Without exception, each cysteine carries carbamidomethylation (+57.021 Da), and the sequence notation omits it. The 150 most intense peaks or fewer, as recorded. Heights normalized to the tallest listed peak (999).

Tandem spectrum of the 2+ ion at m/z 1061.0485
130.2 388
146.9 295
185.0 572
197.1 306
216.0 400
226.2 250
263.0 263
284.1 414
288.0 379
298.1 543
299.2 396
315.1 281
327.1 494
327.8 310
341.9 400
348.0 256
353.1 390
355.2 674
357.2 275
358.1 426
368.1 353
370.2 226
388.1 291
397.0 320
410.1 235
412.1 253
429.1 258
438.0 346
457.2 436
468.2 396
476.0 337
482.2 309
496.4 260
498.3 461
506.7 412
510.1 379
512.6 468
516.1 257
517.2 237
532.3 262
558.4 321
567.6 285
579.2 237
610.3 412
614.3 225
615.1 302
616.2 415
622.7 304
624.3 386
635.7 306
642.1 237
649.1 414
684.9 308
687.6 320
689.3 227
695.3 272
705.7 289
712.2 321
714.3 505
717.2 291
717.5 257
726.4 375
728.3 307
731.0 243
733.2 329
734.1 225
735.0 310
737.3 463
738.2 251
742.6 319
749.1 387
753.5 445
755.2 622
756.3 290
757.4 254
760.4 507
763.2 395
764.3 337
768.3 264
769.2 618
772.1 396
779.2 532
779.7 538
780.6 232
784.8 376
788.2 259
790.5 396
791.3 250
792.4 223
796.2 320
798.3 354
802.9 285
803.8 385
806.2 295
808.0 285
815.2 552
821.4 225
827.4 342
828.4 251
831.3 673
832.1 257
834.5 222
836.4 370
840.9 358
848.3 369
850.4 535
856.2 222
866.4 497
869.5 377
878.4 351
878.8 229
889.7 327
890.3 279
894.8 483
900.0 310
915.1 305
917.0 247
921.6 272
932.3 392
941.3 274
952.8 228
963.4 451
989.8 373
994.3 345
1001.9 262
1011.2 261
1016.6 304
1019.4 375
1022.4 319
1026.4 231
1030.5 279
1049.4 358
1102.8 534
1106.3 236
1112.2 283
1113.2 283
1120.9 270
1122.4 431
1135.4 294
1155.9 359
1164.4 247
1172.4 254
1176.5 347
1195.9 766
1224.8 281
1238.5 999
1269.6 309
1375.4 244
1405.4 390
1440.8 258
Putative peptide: IAIVVASDNPFQENLSFEK, 90%
Chemical formula: C96H149N23O31 | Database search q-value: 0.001 | Species: Trichodesmium erythraeum | Residues whose order the peaks leave open: I1-A2, A6-N9, P10-F11, N14-L15, S16-E18
Marked peaks: 146.9 y1 | 185.0 b2 | 298.1 b3 | 496.4 b5 | 510.1 y4 | 737.3 y6 | 738.2 y6 isotope | 866.4 y7 | 994.3 y8 | 1238.5 y10

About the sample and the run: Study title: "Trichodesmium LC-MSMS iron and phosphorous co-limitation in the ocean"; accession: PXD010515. Organism(s): Trichodesmium erythraeum IMS101. Recorded for this sample: strain: IMS101. Enzyme: trypsin. Instrument = Orbitrap Fusion. Fragments were measured at unit resolution, so match them within 0.5 m/z.